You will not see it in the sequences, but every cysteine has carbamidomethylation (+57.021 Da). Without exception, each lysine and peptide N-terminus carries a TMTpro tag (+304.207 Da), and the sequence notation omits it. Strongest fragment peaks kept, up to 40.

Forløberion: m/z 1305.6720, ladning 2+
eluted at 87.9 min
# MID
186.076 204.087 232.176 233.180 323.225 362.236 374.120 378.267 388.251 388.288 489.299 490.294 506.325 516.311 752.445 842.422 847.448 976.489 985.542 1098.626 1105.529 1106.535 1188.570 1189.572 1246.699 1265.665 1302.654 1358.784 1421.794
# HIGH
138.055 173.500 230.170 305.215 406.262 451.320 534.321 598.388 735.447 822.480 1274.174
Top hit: TQPTDEEM[Oxidation]LFIYSHFK (prob. 99%)
PTMs: oxidation on M8 | Intensity explained: 61% | Cleavages seen: 12 of 15 | Organism: Rattus norvegicus | Order taken from the database: P3-D5, L9-F10
Ions assigned:
451.320	y1
598.388	y2
735.447	y3
822.480	y4
985.542	y5
1098.626	y6
1358.784	y8
406.262	b1
534.321	b2
847.448	b5
976.489	b6
1105.529	b7
516.311	b2-H2O
1188.570	b8-CH4SO
378.267	a1
506.325	a2
374.120	internal-DEE
305.215	cleaved tag
1106.535	b7 13C
1189.572	b8-CH4SO 13C

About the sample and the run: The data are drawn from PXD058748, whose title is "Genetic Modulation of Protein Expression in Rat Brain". Sample species: Rattus norvegicus. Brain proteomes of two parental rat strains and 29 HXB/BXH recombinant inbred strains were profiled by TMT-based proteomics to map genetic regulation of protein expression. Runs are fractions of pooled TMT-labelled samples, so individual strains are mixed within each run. Sample details: material: whole brain. Enzymatic digestion was performed using trypsin. Measured on Orbitrap Fusion (HCD).